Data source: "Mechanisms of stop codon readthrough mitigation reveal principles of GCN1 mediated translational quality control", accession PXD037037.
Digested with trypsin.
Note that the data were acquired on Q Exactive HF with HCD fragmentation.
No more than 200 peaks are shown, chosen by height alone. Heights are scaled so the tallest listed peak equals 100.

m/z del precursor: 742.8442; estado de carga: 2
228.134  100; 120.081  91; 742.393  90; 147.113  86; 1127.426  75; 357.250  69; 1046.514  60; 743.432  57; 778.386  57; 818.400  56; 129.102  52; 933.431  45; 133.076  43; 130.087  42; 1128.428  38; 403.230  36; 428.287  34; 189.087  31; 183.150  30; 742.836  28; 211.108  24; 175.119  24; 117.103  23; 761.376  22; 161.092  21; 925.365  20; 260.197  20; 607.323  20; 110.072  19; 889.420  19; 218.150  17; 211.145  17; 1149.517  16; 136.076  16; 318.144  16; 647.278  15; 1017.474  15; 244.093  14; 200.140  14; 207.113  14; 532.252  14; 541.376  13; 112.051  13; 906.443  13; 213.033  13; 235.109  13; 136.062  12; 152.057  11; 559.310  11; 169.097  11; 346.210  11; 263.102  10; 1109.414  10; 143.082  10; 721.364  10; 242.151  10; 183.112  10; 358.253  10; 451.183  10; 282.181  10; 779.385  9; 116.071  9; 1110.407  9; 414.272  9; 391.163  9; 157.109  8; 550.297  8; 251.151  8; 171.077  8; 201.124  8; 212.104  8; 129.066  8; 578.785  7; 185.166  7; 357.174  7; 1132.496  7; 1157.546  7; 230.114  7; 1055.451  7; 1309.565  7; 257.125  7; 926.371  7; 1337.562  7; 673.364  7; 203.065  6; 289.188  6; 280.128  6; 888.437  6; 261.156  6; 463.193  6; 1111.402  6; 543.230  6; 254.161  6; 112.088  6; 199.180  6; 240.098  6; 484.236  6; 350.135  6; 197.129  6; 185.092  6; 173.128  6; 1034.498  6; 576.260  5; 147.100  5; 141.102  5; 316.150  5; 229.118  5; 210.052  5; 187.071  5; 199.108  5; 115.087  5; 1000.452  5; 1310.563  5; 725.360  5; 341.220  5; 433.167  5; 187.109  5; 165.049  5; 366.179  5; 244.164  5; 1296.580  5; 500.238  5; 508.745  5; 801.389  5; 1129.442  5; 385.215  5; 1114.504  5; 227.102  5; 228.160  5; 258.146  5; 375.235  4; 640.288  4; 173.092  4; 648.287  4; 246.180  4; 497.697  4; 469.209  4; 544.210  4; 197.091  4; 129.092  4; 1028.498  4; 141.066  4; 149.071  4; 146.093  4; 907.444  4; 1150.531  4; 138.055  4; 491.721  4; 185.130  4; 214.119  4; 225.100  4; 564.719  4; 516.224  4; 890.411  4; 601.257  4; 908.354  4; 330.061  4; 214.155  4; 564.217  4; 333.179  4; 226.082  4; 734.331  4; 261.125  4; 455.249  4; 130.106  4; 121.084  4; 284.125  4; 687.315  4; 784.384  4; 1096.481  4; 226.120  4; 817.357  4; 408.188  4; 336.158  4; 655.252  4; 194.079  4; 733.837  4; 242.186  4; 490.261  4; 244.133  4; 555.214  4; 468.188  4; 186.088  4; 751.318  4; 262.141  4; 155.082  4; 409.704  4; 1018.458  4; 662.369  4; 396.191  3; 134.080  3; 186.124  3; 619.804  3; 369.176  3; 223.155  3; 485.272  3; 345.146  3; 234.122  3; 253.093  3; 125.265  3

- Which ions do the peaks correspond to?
  120.081 imm(F), 121.084 imm(F) iso1, 129.102 y1-H2O, 130.087 y1-NH3, 130.106 y1-H2O iso1, 147.113 y1, 161.092 a2, 171.077 b2-H2O, 186.088 internal GGA, 189.087 b2, 200.140 y2-H2O, 201.124 y2-NH3, 218.150 y2, 257.125 internal GGAA, 289.188 y3, 318.144 b3-H2O, 336.158 b3, 346.210 y4, 350.135 internal SFD, 391.163 internal FDQ, 403.230 y5, 451.183 b4, 550.297 y6, 607.323 y7, 640.288 y13-NH3 2+, 721.364 y8, 733.837 parent-H2O 2+, 734.331 parent-NH3 2+, 778.386 y9, 779.385 y9 iso1, 889.420 y10-NH3, 906.443 y10, 907.444 y10 iso1, 1017.474 y11-NH3, 1034.498 y11, 1132.496 y12-NH3

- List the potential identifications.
  TSFDQQGNGFGGAAK, secure

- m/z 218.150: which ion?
  m/z: 218.150 | Ion: y2 | Description: the last 2 residues (AK), charge 1+

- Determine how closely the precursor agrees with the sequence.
  Computed m/z 742.8419, giving +3.1 ppm error.